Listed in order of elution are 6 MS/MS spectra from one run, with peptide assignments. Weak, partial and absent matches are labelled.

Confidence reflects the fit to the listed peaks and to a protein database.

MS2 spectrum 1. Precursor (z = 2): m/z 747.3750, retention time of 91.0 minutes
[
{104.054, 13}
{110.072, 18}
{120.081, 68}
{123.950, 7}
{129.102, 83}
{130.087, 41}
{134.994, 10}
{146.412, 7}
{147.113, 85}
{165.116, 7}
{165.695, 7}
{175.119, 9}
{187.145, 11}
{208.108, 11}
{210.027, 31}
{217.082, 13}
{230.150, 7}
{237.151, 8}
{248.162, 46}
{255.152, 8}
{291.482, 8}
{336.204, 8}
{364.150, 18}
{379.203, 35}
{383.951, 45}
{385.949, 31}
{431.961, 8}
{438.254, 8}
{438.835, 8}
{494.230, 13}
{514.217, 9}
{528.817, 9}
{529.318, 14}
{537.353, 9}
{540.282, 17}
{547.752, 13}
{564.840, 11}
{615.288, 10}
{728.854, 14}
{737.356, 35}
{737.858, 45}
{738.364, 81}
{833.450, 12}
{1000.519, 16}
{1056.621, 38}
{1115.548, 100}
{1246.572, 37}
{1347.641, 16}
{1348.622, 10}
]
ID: LWDRGLSTADMTK (probable)
Fragment assignments: imm M = 104.054, y1-H2O+ = 129.102, y1-NH3+ = 130.087, y1+ = 147.113, y2-H2O+ = 230.150, y2+ = 248.162, y3+ = 379.203, y4+ = 494.230, y10++ = 540.282, b11-NH3++ = 615.288, p-H2O++ = 738.364, b9+ = 1000.519, b10+ = 1115.548, b12+ = 1347.641

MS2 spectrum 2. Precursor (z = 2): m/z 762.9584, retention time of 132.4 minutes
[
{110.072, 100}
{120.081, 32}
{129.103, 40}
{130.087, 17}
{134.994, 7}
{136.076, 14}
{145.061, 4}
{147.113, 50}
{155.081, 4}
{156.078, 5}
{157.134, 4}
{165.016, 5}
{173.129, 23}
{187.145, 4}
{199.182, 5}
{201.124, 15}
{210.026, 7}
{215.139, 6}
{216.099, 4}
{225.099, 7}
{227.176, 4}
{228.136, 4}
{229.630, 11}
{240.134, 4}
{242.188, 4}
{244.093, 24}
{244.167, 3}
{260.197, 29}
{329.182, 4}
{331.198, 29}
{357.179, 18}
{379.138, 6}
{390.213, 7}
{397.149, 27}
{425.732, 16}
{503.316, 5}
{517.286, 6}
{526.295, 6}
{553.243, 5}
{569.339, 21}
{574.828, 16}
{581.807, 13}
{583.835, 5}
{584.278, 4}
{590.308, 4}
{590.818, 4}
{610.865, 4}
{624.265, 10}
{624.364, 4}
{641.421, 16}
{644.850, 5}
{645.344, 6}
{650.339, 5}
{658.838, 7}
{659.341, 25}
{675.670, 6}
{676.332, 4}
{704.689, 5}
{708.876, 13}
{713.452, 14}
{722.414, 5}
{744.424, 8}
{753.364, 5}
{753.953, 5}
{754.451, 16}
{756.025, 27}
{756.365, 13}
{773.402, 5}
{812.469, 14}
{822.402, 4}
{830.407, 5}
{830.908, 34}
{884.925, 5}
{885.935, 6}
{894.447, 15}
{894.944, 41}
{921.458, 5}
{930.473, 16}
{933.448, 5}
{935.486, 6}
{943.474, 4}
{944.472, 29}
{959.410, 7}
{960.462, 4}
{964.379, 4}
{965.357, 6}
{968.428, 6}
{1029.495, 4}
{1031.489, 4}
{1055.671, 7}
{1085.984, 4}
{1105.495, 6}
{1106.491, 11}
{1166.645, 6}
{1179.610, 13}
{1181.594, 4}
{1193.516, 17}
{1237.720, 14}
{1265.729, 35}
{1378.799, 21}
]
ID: N[Deamidated]QLISRVPLGSVIK (favoured); alternatively NQ[Deamidated]LISRVPLGSVIK (outside chance)
The fragments leave the site open.
Fragment assignments (best match): y1-H2O+ = 129.103, y1-NH3+ = 130.087, y1+ = 147.113, a2+ = 216.099, y2-H2O+ = 242.188, b2+ = 244.093, y2+ = 260.197, a3+ = 329.182, b3+ = 357.179, y5+ = 503.316, b11-H2O++ = 574.828, b11++ = 583.835, b12-H2O++ = 624.364, y12++ = 641.421, y7+ = 713.452, p-H2O++ = 753.953, p-NH3++ = 754.451, b7+ = 812.469, y10+ = 1055.671, b11+ = 1166.645, b12+ = 1265.729, b13+ = 1378.799

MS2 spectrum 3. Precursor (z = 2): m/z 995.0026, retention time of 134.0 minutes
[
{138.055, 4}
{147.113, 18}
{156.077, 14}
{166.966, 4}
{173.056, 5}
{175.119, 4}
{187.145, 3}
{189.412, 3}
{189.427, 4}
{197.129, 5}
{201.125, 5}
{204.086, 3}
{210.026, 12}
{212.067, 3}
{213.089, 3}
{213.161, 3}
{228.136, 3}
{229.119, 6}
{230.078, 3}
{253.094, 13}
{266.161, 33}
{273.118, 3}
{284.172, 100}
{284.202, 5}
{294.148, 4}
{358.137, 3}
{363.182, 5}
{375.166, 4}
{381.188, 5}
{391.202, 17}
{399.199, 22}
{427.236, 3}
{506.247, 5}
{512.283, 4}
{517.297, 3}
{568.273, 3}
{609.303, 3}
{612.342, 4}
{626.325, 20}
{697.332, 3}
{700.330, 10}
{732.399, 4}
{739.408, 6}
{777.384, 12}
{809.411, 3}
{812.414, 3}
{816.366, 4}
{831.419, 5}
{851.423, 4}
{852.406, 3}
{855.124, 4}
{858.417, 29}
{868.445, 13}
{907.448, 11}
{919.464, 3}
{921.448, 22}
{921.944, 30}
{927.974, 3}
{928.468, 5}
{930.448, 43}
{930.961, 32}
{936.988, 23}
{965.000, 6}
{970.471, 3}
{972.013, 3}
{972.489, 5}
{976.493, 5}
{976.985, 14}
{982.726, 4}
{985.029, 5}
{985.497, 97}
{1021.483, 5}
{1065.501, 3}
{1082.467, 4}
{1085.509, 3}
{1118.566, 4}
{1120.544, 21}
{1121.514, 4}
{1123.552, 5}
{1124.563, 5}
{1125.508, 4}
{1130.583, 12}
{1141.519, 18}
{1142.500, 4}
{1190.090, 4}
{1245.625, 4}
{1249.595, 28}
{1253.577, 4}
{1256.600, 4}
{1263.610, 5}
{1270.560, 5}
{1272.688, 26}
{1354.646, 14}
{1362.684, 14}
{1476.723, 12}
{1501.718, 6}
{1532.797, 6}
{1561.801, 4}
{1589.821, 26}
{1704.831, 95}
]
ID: DLINRMDYVEINIDHK selected as M+1 (secure)
Fragment assignments: y1+ = 147.113, a2+ = 201.125, int. IN = 228.136, b2+ = 229.119, int. DH = 253.094, y2-H2O+ = 266.161, y2+ = 284.172, y3-H2O+ = 381.188, y3+ = 399.199, y4+ = 512.283, y5-NH3+ = 609.303, b5+ = 612.342, y5+ = 626.325, y6+ = 739.408, y7-NH3+ = 851.423, b7+ = 858.417, y7+ = 868.445, b15++ = 921.448, b15++ 13C = 921.944, y15-H2O++ = 927.974, y15-NH3++ = 928.468, y15++ = 936.988, p-H2O++ = 985.497, b8+ = 1021.483, b9+ = 1120.544, y9+ = 1130.583, y10+ = 1245.625, b10+ = 1249.595, b11+ = 1362.684, b12+ = 1476.723, a13+ = 1561.801, b13+ = 1589.821, b14+ = 1704.831

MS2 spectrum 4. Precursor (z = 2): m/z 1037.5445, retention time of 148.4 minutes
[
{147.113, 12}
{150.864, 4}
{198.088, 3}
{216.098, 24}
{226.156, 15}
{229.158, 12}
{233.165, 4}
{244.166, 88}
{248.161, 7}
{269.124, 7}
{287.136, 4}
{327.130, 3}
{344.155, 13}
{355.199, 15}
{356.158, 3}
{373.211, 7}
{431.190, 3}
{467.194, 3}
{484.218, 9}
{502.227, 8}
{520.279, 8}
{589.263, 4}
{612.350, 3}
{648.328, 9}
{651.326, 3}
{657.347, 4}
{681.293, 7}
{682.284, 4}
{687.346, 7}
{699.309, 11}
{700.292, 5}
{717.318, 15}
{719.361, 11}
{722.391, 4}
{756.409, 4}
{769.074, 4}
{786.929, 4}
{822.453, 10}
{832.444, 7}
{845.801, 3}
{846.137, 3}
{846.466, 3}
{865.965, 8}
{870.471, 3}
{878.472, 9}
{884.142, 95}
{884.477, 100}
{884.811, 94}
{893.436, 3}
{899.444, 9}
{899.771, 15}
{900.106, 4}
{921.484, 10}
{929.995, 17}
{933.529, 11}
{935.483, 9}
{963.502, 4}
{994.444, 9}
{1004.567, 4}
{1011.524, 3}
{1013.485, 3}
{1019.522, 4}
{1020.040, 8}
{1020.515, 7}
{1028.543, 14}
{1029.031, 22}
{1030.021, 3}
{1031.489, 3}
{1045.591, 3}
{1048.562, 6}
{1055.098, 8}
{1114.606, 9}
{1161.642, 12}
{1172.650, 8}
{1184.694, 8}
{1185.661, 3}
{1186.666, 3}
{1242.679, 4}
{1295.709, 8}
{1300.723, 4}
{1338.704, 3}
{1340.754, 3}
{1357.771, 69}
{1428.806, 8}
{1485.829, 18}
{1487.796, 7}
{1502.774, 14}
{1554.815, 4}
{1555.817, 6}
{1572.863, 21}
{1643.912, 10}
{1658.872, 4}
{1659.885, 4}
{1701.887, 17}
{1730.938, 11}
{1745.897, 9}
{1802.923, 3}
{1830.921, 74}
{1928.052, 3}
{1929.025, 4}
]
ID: SQQSASGAPVLLRQMFEPK (secure)
Fragment assignments: y1+ = 147.113, b2-H2O+ = 198.088, b2+ = 216.098, y2-H2O+ = 226.156, y2+ = 244.166, int. QSA-H2O = 269.124, int. QSA = 287.136, b3-NH3+ = 327.130, b3+ = 344.155, y3-H2O+ = 355.199, y3+ = 373.211, b4+ = 431.190, b5-H2O+ = 484.218, b5+ = 502.227, y4+ = 520.279, b6+ = 589.263, y5+ = 651.326, b8-H2O+ = 699.309, b8-NH3+ = 700.292, b8+ = 717.318, y14++ = 786.929, y15++ = 822.453, y16++ = 865.965, y17-NH3++ = 921.484, y17++ = 929.995, y7+ = 935.483, p-H2O++ = 1028.543, p-NH3++ = 1029.031, y8+ = 1048.562, y9+ = 1161.642, b13+ = 1295.709, y11-NH3+ = 1340.754, y11+ = 1357.771, y12+ = 1428.806, y13+ = 1485.829, b15+ = 1554.815, y14-NH3+ = 1555.817, y14+ = 1572.863, y15+ = 1643.912, b16+ = 1701.887, y16+ = 1730.938, a17+ = 1802.923, b17+ = 1830.921

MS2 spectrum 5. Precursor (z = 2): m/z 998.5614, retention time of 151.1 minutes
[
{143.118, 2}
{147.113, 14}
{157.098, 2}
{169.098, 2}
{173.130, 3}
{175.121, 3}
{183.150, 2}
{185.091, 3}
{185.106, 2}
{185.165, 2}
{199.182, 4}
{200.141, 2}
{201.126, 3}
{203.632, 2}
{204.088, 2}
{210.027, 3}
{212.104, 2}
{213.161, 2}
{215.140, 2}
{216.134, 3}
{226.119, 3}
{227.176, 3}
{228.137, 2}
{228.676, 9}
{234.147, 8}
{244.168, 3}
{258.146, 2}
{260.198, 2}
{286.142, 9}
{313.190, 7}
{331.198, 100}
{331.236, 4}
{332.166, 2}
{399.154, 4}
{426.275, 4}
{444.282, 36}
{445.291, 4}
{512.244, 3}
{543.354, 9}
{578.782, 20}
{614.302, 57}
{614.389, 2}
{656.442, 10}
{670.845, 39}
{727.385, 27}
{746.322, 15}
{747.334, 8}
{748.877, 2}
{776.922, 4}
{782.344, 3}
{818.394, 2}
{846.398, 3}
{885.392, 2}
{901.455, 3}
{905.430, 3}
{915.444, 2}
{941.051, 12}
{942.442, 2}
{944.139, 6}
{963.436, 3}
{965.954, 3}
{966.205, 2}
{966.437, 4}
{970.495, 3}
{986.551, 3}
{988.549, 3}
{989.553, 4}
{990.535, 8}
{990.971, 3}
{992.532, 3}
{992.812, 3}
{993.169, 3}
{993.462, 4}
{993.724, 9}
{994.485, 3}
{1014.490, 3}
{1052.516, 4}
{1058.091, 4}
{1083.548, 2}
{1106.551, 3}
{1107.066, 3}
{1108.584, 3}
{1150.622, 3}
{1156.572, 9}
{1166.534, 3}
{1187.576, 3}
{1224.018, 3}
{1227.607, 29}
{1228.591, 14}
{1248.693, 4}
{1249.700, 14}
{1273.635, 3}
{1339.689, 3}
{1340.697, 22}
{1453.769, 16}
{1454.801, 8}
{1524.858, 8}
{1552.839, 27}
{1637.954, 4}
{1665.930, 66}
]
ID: DAVIQ[Deamidated]NTRDAAAILVLPSK (probable); alternatively DAVIQN[Deamidated]TRDAAAILVLPSK (outside chance)
The fragments leave the site open.
Fragment assignments (best match): y1+ = 147.113, int. PS-CO = 157.098, int. PS = 185.091, int. VI-CO = 185.165, int. IL-CO = 199.182, int. VI = 213.161, y2-H2O+ = 216.134, int. IL = 227.176, y2+ = 234.147, a3+ = 258.146, b3+ = 286.142, y3-H2O+ = 313.190, y3+ = 331.198, y4-H2O+ = 426.275, y4+ = 444.282, y5+ = 543.354, b11++ = 578.782, b12++ = 614.302, y6+ = 656.442, b13++ = 670.845, b14++ = 727.385, b15++ = 776.922, y18++ = 941.051, p-H2O++ = 989.553, b9+ = 1014.490, b11+ = 1156.572, b12+ = 1227.607, b13+ = 1340.697, b14+ = 1453.769, b15+ = 1552.839, b16+ = 1665.930

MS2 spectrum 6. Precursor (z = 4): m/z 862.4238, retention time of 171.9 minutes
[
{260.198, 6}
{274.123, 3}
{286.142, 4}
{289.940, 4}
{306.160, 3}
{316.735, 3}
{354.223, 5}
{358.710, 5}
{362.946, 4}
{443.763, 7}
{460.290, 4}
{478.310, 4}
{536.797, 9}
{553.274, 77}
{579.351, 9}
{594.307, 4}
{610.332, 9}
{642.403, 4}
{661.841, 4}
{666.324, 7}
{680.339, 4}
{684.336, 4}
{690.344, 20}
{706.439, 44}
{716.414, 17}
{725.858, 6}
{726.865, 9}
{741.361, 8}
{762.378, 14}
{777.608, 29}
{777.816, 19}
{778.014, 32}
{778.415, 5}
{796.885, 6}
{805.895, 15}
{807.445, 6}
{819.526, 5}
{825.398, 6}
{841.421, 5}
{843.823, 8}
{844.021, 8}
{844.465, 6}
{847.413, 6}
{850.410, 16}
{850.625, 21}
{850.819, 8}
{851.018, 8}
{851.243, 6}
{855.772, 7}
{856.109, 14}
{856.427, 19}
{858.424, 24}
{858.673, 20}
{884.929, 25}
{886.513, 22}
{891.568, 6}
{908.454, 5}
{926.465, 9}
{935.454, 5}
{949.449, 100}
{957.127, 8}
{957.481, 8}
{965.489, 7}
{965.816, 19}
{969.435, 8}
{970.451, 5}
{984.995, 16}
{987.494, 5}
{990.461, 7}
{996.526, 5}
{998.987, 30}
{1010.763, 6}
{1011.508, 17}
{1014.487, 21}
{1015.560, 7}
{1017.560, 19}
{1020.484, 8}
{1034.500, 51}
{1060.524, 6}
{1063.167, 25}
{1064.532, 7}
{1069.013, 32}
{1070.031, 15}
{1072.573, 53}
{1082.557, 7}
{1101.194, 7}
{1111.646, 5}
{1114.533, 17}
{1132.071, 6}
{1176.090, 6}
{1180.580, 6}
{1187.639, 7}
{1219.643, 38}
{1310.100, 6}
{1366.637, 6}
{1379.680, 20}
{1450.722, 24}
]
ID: LRDAD[Dehydrated]PILRC[Carbamidomethyl]EMASTGEVAC[Carbamidomethyl]FGEGIHTAFLK (uncertain); alternatively LRD[Dehydrated]ADPILRC[Carbamidomethyl]EMASTGEVAC[Carbamidomethyl]FGEGIHTAFLK (uncertain)
The fragments leave the site open.
Fragment assignments (best match): y2+ = 260.198, int. GEV = 286.142, y6++ = 358.710, y8++ = 443.763, y4-H2O+ = 460.290, y4+ = 478.310, y10++ = 536.797, b5+ = 553.274, y5+ = 579.351, y11++ = 610.332, b18+++ = 666.324, y12++ = 690.344, y6+ = 716.414, y13++ = 725.858, b12++ = 726.865, b13++ = 762.378, b14-H2O++ = 796.885, b14++ = 805.895, b15-H2O++ = 847.413, b15++ = 856.427, b16++ = 884.929, y8+ = 886.513, b17++ = 949.449, y26+++ = 965.489, y26+++ 13C = 965.816, b27+++ = 990.461, b18++ = 998.987, y9+ = 1015.560, b19++ = 1034.500, b29+++ = 1063.167, y10+ = 1072.573, b20++ = 1114.533, y11+ = 1219.643, y12+ = 1379.680, y13+ = 1450.722

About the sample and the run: The sample is from Mus musculus. enzyme=trypsin. The fragmentation method was HCD, and the measurements were made on Q Exactive.